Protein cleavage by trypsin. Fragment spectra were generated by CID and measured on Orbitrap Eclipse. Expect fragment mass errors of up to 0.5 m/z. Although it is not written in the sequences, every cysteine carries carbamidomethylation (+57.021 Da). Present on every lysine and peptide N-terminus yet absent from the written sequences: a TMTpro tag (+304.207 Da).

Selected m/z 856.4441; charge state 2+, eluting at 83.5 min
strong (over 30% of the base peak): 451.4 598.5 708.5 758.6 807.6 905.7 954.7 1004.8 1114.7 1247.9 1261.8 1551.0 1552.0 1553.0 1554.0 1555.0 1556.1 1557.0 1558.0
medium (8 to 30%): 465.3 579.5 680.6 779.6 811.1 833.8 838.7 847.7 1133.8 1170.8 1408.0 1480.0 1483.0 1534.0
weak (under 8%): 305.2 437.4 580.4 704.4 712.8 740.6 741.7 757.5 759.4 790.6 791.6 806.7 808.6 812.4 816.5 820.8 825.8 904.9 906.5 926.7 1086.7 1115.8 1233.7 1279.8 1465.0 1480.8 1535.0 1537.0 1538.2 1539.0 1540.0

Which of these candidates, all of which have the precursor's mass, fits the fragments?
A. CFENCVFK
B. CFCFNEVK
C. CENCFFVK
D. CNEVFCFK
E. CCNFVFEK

CNEVFCFK, labeled D. Matching the b and y ions to the spectrum gives 7 for A, 4 for B, 6 for C, 14 for D and 5 for E.

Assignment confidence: near certain, 99%
Annotation:
437.4 → a1
451.4 → y1
465.3 → b1
579.5 → b2
598.5 → y2
680.6 → a3
708.5 → b3
740.6 → y3-H2O
741.7 → y3-NH3
758.6 → y3
759.4 → y3 M+1
779.6 → a4
790.6 → b4-NH3
807.6 → b4
808.6 → b4 M+1
847.7 → prec-H2O^2
905.7 → y4
926.7 → a5
954.7 → b5
1004.8 → y5
1086.7 → a6
1114.7 → b6
1133.8 → y6
1233.7 → a7
1247.9 → y7
1261.8 → b7